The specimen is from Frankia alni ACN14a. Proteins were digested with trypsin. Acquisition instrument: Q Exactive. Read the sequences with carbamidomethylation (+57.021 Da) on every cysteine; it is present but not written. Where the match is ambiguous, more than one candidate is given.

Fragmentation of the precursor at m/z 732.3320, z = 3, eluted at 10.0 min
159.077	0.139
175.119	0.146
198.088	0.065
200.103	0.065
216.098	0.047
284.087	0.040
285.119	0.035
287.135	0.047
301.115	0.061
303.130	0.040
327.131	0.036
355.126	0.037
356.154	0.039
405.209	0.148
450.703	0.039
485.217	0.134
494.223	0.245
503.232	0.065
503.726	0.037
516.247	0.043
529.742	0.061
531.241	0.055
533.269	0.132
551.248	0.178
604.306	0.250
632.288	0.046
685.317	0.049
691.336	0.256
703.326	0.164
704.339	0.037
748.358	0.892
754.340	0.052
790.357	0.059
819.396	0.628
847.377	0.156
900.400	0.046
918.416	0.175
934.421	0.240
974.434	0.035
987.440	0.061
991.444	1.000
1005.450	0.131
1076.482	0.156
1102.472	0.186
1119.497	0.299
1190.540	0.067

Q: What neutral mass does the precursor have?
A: 2193.974 Da. Working: subtract the proton mass 1.00728 from the m/z, then multiply by 3.

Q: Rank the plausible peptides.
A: TDKGETASGASAQGDAGSAQTER (0.99)

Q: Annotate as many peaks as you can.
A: 159.077 = internal AS; 175.119 = y1; 198.088 = internal ASG-H2O; 200.103 = internal AQ; 216.098 = internal ASG; 287.135 = y2-NH3; 301.115 = internal QGD; 303.130 = internal SGAS; 405.209 = y3; 450.703 = b10-H2O 2+; 494.223 = b11-H2O 2+; 503.232 = b11 2+; 529.742 = b12-H2O 2+; 531.241 = b5; 533.269 = y4; 551.248 = y11-H2O 2+; 604.306 = y5; 632.288 = b6; 685.317 = b7-H2O; 691.336 = y6; 703.326 = b7; 748.358 = y7; 790.357 = b8; 819.396 = y8; 847.377 = b9; 900.400 = b10-H2O; 918.416 = b10; 934.421 = y9; 987.440 = b11-H2O; 991.444 = y10; 1005.450 = b11; 1076.482 = b12; 1102.472 = y11-NH3; 1119.497 = y11; 1190.540 = y12

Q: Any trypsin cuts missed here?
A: 1; cleavage was missed after K3.